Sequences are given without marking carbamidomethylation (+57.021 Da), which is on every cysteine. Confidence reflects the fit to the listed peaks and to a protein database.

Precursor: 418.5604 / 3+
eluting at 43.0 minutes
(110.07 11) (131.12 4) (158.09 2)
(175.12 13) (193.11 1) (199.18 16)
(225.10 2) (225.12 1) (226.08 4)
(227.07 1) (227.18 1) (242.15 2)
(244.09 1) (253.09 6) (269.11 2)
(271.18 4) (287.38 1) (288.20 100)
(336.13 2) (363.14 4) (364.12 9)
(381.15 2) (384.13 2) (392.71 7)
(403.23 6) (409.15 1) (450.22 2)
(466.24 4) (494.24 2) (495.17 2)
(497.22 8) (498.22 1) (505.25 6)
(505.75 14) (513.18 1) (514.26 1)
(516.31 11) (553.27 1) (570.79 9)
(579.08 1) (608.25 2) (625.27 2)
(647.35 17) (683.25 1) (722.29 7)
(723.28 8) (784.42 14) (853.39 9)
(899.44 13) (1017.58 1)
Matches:
  ILQN(+0.98)HMLDLR, probability 0.99
Modifications: deamidation on N4
Calculated monoisotopic mass: 1252.6598 Da
Precursor mass error: -0.3 ppm
Matched intensity: 80%
Backbone bonds with an ion: 9 of 9
Source protein: Glucokinase regulatory protein (GCKR, Q14397)
Taxon: Homo sapiens
Observed mass: 1252.659 Da
Residues the ladder does not order: none
Fragment assignments: H immonium (110.07) | y1-NH3 (158.09) | y1 (175.12) | a2 (199.18) | int(N(+0.98)H-CO) (225.10) | b2 (227.18) | int(LQ) (242.15) | int(QN(+0.98)) (244.09) | int(N(+0.98)H) (253.09) | int(HM) (269.11) | y2-NH3 (271.18) | y2 (288.20) | int(QN(+0.98)H) (381.15) | int(N(+0.98)HM) (384.13) | y6 2+ (392.71) | y3 (403.23) | y7 2+ (450.22) | int(LQN(+0.98)H) (494.24) | int(N(+0.98)HML) (497.22) | y8-H2O 2+ (505.25) | y8-NH3 2+ (505.75) | y8 2+ (514.26) | y4 (516.31) | y9 2+ (570.79) | y5 (647.35) | y6 (784.42) | y7 (899.44)

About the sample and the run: Taxonomy: Homo sapiens. Cleaved with trypsin. Peptide fragmentation: HCD.